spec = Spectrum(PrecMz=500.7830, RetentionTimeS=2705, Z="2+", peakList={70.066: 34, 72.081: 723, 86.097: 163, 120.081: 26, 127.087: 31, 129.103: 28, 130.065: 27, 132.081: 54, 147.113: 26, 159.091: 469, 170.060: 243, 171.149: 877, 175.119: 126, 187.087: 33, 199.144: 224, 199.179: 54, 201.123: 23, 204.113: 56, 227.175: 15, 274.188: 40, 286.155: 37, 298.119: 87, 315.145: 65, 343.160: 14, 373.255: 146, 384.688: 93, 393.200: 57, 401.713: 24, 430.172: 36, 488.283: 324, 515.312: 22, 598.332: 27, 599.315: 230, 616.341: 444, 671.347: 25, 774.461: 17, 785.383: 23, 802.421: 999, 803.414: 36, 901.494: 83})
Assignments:
175.119: y1 +R
274.188: y2 +V
373.255: y3 +V
488.283: y4 +D
616.341: y5 +Q
802.421: y6 +W
401.713: y6++
901.494: y7 +V
199.144: b2 +VV
598.332: y5-H2O
599.315: y5-NH3
393.200: y6-NH3++
171.149: a2
286.155: VW internal
315.145: WQ internal
343.160: QDV internal
430.172: WQD internal
72.081: imm. V
159.091: imm. W
Potential peptides: {"VVWQDVVR": "99%"}
Chemical formula: C46H73N13O12; Precursor error: +1.3 ppm; Intensity explained: 82%; Bond coverage: 7 of 7; Precursor neutral mass: 999.551 Da; Order taken from the database: none

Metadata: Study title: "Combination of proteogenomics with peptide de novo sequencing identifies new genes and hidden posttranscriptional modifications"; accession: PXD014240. In terms of species, the sample is from Sordaria macrospora. Sample conditions: strain: R19027 (wild type); genotype: wild type; genome: PRJNA391581; material: mycelium; time: 7 days; medium: BMM liquid medium; method: trypsin digestion, pH 8. Cleavage enzyme: trypsin.